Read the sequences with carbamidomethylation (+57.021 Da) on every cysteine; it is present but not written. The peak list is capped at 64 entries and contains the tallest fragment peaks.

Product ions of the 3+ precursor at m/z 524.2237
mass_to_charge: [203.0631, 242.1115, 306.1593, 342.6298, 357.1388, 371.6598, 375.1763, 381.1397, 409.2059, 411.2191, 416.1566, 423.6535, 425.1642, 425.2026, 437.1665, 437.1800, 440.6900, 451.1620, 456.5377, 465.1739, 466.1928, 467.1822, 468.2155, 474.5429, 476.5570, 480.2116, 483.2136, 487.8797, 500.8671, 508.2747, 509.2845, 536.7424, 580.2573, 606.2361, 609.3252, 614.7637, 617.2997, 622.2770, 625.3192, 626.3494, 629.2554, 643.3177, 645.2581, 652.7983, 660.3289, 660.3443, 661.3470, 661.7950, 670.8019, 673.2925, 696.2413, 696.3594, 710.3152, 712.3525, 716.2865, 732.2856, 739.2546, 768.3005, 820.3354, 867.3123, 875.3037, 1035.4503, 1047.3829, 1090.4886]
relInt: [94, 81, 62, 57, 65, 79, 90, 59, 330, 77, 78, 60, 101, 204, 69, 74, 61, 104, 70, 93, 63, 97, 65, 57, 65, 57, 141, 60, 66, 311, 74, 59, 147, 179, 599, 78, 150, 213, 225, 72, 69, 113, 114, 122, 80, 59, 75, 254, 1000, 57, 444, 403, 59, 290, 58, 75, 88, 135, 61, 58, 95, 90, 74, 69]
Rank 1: no reliable match
Neutral mass: 1569.649 Da

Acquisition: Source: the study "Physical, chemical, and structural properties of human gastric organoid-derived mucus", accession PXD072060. The study covers Homo sapiens and Sus scrofa domesticus. Experimental condition: material: bioengineered gastric mucus (organoid air-liquid interface monolayer); strain: gastric organoid. Peptides were produced with trypsin as the protease. Instrument: Bruker Daltonics timsTOF series.